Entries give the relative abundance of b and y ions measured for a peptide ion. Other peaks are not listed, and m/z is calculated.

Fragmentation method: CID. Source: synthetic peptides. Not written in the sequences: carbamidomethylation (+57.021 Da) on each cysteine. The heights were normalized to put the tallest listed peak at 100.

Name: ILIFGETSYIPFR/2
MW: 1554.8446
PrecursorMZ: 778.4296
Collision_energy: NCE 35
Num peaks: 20
227.175 3 b2
340.259 7 b3
419.240 100 y3
487.328 3 b4
532.324 36 y4
544.349 3 b5
608.803 4 y10++
665.346 23 y11++
673.392 7 b6
695.388 19 y5
721.888 3 y12++
861.472 6 b8
883.467 17 y7
1012.510 9 y8
1024.535 23 b9
1069.531 25 y9
1137.619 62 b10
1216.600 26 y10
1329.684 6 y11
1381.740 1 b12

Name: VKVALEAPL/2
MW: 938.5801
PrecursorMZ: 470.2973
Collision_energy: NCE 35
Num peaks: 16
228.171 14 b2
229.155 100 y2
300.192 77 y3
327.239 9 b3
356.224 1 b7++
398.276 21 b4
404.750 15 b8++
429.234 23 y4
511.360 42 b5
542.318 19 y5
613.356 5 y6
640.403 88 b6
711.440 84 b7
712.424 51 y7
808.493 1 b8
840.519 2 y8

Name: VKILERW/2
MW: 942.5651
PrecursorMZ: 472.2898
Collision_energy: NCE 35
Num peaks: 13
205.097 5 y1
228.171 22 b2
341.255 14 b3
358.708 1 y5++
361.198 5 y2
370.245 5 b6++
422.756 31 y6++
454.339 14 b4
490.241 11 y3
583.381 2 b5
603.325 40 y4
716.409 100 y5
739.482 8 b6

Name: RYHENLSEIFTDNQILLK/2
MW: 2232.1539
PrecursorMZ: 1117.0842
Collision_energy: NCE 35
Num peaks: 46
320.172 1 b2
373.281 12 y3
457.231 8 b3
486.365 6 y4
571.783 8 b9++
586.273 17 b4
602.850 3 y10++
614.424 3 y5
645.317 6 b10++
667.372 4 y11++
695.841 4 b11++
700.316 12 b5
710.888 1 y12++
728.466 41 y6
753.355 13 b12++
767.430 1 y13++
810.376 13 b13++
813.400 15 b6
824.451 3 y14++
843.493 12 y7
874.405 85 b14++
888.973 4 y15++
900.432 10 b7
930.947 97 b15++
944.541 14 y8
957.502 5 y16++
987.489 100 b16++
1029.475 47 b8
1039.034 6 y17++
1044.031 81 b17++
1091.609 24 y9
1142.559 46 b9
1204.694 10 y10
1289.627 35 b10
1333.736 6 y11
1390.675 8 b11
1420.768 8 y12
1505.702 74 b12
1533.852 3 y13
1619.745 6 b13
1647.895 12 y14
1747.803 6 b14
1776.938 3 y15
1860.887 14 b15
1913.997 15 y16
1973.972 8 b16

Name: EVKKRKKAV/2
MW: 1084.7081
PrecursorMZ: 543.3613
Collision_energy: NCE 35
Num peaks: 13
189.123 2 y2
229.118 5 b2
317.218 7 y3
385.256 18 b6++
429.306 100 y7++
445.313 14 y4
449.303 82 b7++
478.840 75 y8++
485.308 80 b4
601.414 16 y5
641.409 9 b5
729.509 48 y6
769.504 18 b6